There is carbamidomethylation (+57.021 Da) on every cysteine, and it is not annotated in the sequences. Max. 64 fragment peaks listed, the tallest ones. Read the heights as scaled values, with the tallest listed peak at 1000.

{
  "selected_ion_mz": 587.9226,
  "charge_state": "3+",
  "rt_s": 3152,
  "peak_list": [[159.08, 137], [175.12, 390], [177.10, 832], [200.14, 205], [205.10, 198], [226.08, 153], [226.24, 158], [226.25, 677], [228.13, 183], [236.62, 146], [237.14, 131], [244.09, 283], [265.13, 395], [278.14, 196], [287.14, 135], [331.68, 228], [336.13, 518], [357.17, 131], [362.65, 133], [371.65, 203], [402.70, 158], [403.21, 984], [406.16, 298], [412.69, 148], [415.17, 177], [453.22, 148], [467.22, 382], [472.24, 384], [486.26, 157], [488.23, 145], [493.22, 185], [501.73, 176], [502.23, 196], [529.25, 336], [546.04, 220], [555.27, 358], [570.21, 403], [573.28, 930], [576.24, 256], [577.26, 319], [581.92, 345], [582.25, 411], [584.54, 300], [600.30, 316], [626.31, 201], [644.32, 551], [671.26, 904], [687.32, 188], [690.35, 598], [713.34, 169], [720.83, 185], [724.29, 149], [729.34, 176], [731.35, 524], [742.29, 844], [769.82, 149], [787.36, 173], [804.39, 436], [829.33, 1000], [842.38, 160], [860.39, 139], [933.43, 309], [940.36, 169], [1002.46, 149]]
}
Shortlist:
1. GFKEDLNESATS[+79.9663]PMR (0.99)
Molecular formula: C70H113N20O29PS
Precursor error: +1.1 ppm
Intensity explained: 73%
Bond coverage: 10 of 14
Precursor neutral mass: 1760.746 Da
Marked peaks:
* 175.12 = y1
* 403.21 = y3
* 570.21 = y4
* 671.26 = y5
* 336.13 = y5 2+
* 742.29 = y6
* 371.65 = y6 2+
* 829.33 = y7
* 415.17 = y7 2+
* 205.10 = b2
* 577.26 = b5
* 690.35 = b6
* 804.39 = b7
* 402.70 = b7 2+
* 933.43 = b8
* 467.22 = b8 2+
* 472.24 = y4-H3PO4
* 236.62 = y4-H3PO4 2+
* 573.28 = y5-H3PO4
* 287.14 = y5-H3PO4 2+
* 644.32 = y6-H3PO4
* 724.29 = y6-H2O
* 362.65 = y6-H2O 2+
* 731.35 = y7-H3PO4
* 406.16 = y7-H2O 2+
* 860.39 = y8-H3PO4
* 940.36 = y8-H2O
* 787.36 = b7-NH3
* 1002.46 = b9-H2O
* 501.73 = b9-H2O 2+
* 502.23 = b9-NH3 2+
* 177.10 = a2
* 581.92 = precursor-H2O 3+
* 582.25 = precursor-NH3 3+
* 159.08 = internal-SA
* 200.14 = internal-LN-CO
* 226.08 = internal-NE-H2O
* 228.13 = internal-LN
* 244.09 = internal-NE
* 357.17 = internal-LNE
* 486.26 = internal-KEDL

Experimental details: The origin of the sample is Arabidopsis thaliana. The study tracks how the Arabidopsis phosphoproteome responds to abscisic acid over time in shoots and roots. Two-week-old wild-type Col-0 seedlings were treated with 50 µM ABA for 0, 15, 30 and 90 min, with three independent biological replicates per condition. Recorded for this sample: strain: Col-0; genotype: wild type; material: root; treatment: abscisic acid (ABA); dose: 50 µM; time: 0 min; extract: phosphopeptide enrichment (HAMMOC). Cleavage enzyme: trypsin. For these measurements the instrument was Q Exactive and fragmentation was done by HCD.